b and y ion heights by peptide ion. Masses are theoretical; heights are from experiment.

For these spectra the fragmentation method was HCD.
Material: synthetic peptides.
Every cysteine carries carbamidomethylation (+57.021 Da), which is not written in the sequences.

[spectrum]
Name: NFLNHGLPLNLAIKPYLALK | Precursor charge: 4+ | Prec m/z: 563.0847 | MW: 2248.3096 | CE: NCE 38
Product m/z;norm. int. (%);annotation
147.1128;39;y1
260.1969;22;y2
262.1186;13;b2
331.2340;14;y3
352.7207;8;y6^2+
375.2027;6;b3
416.7682;12;y7^2+
444.3181;11;y4
473.3102;3;y8^2+
485.3095;12;y13^3+
508.8288;16;y9^2+
565.3708;17;y10^2+
587.6977;13;y16^3+
607.3813;7;y5
622.3923;36;y11^2+
663.4067;6;y18^3+
678.9343;11;y12^2+
683.3260;9;b6
704.4341;100;y6
727.4607;40;y13^2+
796.4100;9;b7
812.5134;4;y15^2+
832.5291;31;y7
945.6132;26;y8
1006.5469;6;b9
1016.6503;25;y9
1129.7344;5;y10
1243.7772;7;y11

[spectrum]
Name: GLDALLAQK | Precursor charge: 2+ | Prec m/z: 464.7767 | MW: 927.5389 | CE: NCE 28
Product m/z;norm. int. (%);annotation
147.1128;100;y1
171.1128;13;b2
275.1714;16;y2
346.2085;33;y3
436.2660;5;y8^2+
459.2926;39;y4
470.2609;9;b5
583.3450;31;b6
654.3821;38;b7
782.4407;18;b8

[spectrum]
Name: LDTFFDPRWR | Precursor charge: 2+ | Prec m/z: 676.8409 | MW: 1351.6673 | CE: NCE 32
Product m/z;norm. int. (%);annotation
175.1190;14;y1
229.1183;18;b2
330.1660;20;b3
361.1983;9;y2
365.1932;2;y5^2+
438.7274;3;y6^2+
477.2344;5;b4
512.2616;5;y7^2+
562.7855;90;y8^2+
614.3521;100;y4
620.2989;8;y9^2+
624.3028;2;b5
729.3791;3;y5
739.3297;11;b6
876.4475;4;y6
992.4836;2;b8
1023.5159;1;y7
1124.5636;1;y8
1178.5629;1;b9
1239.5906;1;y9

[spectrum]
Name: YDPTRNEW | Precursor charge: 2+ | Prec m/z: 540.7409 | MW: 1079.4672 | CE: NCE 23
Product m/z;norm. int. (%);annotation
205.0972;6;y1
279.0975;27;b2
334.1397;1;y2
376.1503;1;b3
401.6957;100;y6^2+
438.6960;2;b7^2+
448.1827;1;y3
459.2092;3;y7^2+
477.1980;1;b4
604.2838;1;y4
633.2991;1;b5
705.3315;2;y5
747.3420;1;b6
802.3842;42;y6
876.3846;6;b7
917.4112;3;y7

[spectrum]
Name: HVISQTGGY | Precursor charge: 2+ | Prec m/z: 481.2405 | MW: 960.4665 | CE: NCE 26
Product m/z;norm. int. (%);annotation
182.0812;100;y1
237.1346;14;b2
239.1026;70;y2
283.1583;1;b5^2+
296.1241;23;y3
333.6821;5;b6^2+
350.2187;16;b3
362.1928;5;b7^2+
390.7036;11;b8^2+
397.1718;17;y4
437.2507;7;b4
525.2303;1;y5
565.3093;24;b5
612.2624;2;y6
666.3569;28;b6
723.3784;44;b7
780.3999;75;b8

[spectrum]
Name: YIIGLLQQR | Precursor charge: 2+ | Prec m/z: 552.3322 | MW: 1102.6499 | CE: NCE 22
Product m/z;norm. int. (%);annotation
175.1190;3;y1
277.1547;74;b2
303.1775;6;y2
329.2057;1;y5^2+
357.7165;1;y6^2+
390.2387;14;b3
414.2585;56;y7^2+
431.2361;16;y3
447.2602;13;b4
470.8005;3;y8^2+
544.3202;32;y4
560.3442;11;b5
657.4042;11;y5
673.4283;5;b6
714.4257;71;y6
801.4869;2;b7
827.5098;100;y7
929.5455;1;b8
940.5938;2;y8

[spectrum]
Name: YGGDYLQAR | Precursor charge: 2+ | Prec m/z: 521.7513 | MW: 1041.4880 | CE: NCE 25
Product m/z;norm. int. (%);annotation
175.1190;7;y1
221.0921;48;b2
246.1561;16;y2
278.1135;13;b3
325.6847;2;y5^2+
374.2146;34;y3
383.1981;1;y6^2+
393.1405;29;b4
411.7089;3;y7^2+
440.2196;4;y8^2+
487.2987;45;y4
556.2038;9;b5
650.3621;42;y5
669.2878;5;b6
765.3890;17;y6
797.3464;4;b7
822.4105;69;y7
868.3835;1;b8
879.4319;100;y8

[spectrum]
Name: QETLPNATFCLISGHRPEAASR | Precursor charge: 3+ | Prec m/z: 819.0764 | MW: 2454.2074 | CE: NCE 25
Product m/z;norm. int. (%);annotation
175.1190;14;y1
258.1085;8;b2
359.1561;6;b3
472.2402;6;b4
851.4281;10;y15^2+
886.9467;7;y16^2+
992.4945;100;y18^2+
1049.0365;10;y19^2+
1099.5604;25;y20^2+

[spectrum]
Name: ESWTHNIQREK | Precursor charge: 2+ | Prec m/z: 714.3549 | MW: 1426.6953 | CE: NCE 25
Product m/z;norm. int. (%);annotation
147.1128;6;y1
276.1554;11;y2
403.1612;9;b3
432.2565;27;y3
462.7541;35;y7^2+
504.2089;14;b4
513.2780;49;y8^2+
560.3151;35;y4
576.7809;23;b9^2+
606.3176;78;y9^2+
641.3022;100;b10^2+
649.8336;80;y10^2+
673.3992;31;y5
755.3107;22;b6
787.4421;71;y6
868.3948;18;b7
924.5010;67;y7
996.4534;15;b8
1025.5487;32;y8
1152.5544;8;b9
1281.5970;8;b10

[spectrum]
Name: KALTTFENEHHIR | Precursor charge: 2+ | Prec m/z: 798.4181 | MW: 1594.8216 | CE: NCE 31
Product m/z;norm. int. (%);annotation
175.1190;46;y1
200.1394;8;b2
288.2030;29;y2
313.2234;27;b3
414.2711;13;b4
425.2619;41;y3
515.3188;11;b5
541.2623;12;y8^2+
562.3209;43;y4
591.7861;15;y9^2+
642.3100;33;y10^2+
662.3872;11;b6
691.3634;15;y5
698.8521;64;y11^2+
734.3706;51;y12^2+
791.4298;11;b7
805.4064;43;y6
934.4490;63;y7
1034.5153;14;b9
1081.5173;81;y8
1171.5742;22;b10
1182.5651;100;y9
1283.6127;92;y10
1396.6968;36;y11
1421.7172;19;b12
1467.7339;30;y12

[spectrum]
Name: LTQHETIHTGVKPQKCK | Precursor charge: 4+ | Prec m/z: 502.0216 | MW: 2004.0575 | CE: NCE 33
Product m/z;norm. int. (%);annotation
147.1128;21;y1
215.1390;18;b2
307.1435;37;y2
330.6785;32;y5^2+
394.7260;11;y6^2+
394.8853;26;y10^3+
435.2384;10;y3
466.2625;10;y12^3+
472.7709;18;y8^2+
523.2948;95;y9^2+
554.9630;100;y14^3+
559.7831;13;b10^2+
591.8242;25;y10^2+
631.3317;24;y16^3+
660.3497;75;y5
698.8901;19;y12^2+
710.3468;19;b6
763.4114;26;y13^2+
788.4447;18;y6
823.4308;20;b7
831.9409;22;y14^2+
944.5346;17;y8
1045.5823;12;y9